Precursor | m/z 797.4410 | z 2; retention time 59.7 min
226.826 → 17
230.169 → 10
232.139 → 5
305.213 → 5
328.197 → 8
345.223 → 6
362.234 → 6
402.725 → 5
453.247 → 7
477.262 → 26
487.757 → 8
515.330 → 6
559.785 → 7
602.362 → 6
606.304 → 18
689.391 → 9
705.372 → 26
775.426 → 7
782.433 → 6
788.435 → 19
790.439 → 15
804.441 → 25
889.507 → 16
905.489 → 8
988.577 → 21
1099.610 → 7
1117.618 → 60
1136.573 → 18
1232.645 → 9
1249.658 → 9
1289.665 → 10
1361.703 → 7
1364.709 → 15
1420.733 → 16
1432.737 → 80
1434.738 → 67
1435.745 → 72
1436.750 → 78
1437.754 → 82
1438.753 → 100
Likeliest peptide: (tmtpro)-GDEVVTSSGILGR
Confidence in the match: almost certain, 99%
Monoisotopic mass: 1592.8694 Da
Precursor error: -1.2 ppm
Bonds covered: 11 of 12
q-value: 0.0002
Fragment matches: y2 = 232.139, tag ion = 305.213, y3-NH3 = 328.197, y3 = 345.223, b1 = 362.234, b2 = 477.262, y5 = 515.330, y6 = 602.362, b3 = 606.304, y7 = 689.391, b4 = 705.372, p-H2O²⁺ = 788.435, y8 = 790.439, b5 = 804.441, y9 = 889.507, b6 = 905.489, y10 = 988.577, y11-H2O = 1099.610, y11 = 1117.618, b9 = 1136.573, y12 = 1232.645, b10 = 1249.658

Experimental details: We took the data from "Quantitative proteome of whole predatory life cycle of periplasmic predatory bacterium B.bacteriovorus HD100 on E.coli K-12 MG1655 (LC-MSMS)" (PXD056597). In terms of species, the sample is from Bdellovibrio bacteriovorus HD100. Conditions of this sample: strain: HD100 and K-12 MG1655; material: cell pellet; genotype: wild type; medium: Ca/HEPES buffer. Digestion: trypsin. The mass spectrometer was Orbitrap Fusion Lumos.